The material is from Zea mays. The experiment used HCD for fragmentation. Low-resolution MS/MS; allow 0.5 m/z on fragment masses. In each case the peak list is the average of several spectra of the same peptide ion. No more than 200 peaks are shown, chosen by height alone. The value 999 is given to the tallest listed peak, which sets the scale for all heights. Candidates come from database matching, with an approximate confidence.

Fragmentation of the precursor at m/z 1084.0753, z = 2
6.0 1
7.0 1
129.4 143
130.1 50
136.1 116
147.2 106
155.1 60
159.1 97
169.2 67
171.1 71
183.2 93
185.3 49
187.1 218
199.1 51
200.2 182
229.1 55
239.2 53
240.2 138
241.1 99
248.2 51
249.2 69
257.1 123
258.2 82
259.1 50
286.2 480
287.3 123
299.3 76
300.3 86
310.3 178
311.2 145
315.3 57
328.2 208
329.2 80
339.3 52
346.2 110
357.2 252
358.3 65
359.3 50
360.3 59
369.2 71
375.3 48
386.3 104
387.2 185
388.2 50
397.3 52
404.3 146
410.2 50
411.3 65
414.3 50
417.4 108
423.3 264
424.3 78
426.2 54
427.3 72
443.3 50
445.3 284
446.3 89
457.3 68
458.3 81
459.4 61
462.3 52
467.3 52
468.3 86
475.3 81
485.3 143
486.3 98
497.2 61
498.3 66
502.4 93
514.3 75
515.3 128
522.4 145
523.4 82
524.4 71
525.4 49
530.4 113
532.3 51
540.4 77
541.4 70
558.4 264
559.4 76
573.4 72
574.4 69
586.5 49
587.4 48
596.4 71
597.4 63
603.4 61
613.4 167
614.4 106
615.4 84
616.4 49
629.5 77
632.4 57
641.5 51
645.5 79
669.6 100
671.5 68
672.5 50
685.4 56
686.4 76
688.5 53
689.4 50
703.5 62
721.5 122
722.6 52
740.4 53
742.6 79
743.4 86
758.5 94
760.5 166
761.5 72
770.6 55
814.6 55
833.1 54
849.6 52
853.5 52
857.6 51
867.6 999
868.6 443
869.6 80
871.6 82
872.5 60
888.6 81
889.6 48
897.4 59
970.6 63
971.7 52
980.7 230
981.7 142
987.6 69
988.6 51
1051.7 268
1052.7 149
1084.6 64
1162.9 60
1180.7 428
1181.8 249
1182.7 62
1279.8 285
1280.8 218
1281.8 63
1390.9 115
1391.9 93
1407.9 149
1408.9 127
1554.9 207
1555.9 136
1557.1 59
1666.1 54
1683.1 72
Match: DAVAQQFQVEALPTFVLYK (0.99)
Backbone bonds with an ion: 17 of 18
Order not fixed by the main ion series: D1-A2
Fragment ions: 136.1 is imm. Y, 147.2 is y1, 159.1 is a2, 169.2 is b2-H2O, 187.1 is b2, 286.2 is b3, 310.3 is y2, 339.3 is b4-H2O, 357.2 is b4, 358.3 is b4+i, 423.3 is y3, 424.3 is y3+i, 457.3 is a5, 467.3 is b5-H2O, 468.3 is b5-NH3, 485.3 is b5, 522.4 is y4, 596.4 is b6-NH3, 613.4 is b6, 669.6 is y5, 743.4 is b7-NH3, 760.5 is b7, 761.5 is b7+i, 770.6 is y6, 849.6 is y7-H2O, 867.6 is y7, 868.6 is y7+i, 871.6 is b8-NH3, 888.6 is b8, 889.6 is b8+i, 970.6 is b9-NH3, 980.7 is y8, 981.7 is y8+i, 987.6 is b9, 988.6 is b9+i, 1051.7 is y9, 1052.7 is y9+i, 1180.7 is y10, 1181.8 is y10+i, 1279.8 is y11, 1280.8 is y11+i, 1390.9 is y12-NH3, 1391.9 is y12-NH3+i, 1407.9 is y12, 1408.9 is y12+i, 1554.9 is y13, 1555.9 is y13+i, 1666.1 is y14-NH3, 1683.1 is y14